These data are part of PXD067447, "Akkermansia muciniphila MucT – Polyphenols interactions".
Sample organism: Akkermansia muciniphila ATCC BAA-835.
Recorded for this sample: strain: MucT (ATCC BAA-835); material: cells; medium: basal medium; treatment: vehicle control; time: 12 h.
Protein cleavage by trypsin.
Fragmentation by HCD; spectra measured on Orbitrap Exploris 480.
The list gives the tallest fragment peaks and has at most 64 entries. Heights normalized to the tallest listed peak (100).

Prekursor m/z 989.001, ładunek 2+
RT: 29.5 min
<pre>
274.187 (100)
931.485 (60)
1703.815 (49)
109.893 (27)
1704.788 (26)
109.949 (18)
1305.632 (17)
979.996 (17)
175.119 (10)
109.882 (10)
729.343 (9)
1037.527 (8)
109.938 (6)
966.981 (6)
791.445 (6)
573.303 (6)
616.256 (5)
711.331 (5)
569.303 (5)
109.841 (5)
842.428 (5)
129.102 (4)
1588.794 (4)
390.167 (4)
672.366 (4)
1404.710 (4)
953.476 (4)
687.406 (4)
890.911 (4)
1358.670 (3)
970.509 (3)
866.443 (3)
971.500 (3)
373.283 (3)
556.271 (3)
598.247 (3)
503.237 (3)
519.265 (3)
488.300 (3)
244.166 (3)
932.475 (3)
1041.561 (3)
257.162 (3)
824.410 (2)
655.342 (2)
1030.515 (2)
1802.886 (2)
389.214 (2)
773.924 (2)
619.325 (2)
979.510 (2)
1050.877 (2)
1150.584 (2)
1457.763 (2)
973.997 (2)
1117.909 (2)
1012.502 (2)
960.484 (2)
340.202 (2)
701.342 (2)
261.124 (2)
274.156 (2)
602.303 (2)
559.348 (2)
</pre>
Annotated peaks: 175.119 (y(1) +R); 274.187 (y(2) +V); 389.214 (y(3) +D); 619.325 (y(5) +VM); 1305.632 (y(12)); 1404.710 (y(13) +V); 931.485 (y(17)^2); 573.303 (b(5)); 672.366 (b(6) +V); 1358.670 (b(13)); 1457.763 (b(14) +V); 1588.794 (b(15) +M); 1703.815 (b(16) +D); 1802.886 (b(17) +V); 257.162 (y(2)-17); 503.237 (y(4)-17); 602.303 (y(5)-17); 556.271 (b(5)-17); 655.342 (b(6)-17); 979.996 (precursor-18^2)
Match: DTSLRVPSGC[+71.0371]TGIVMDVR, probability 35%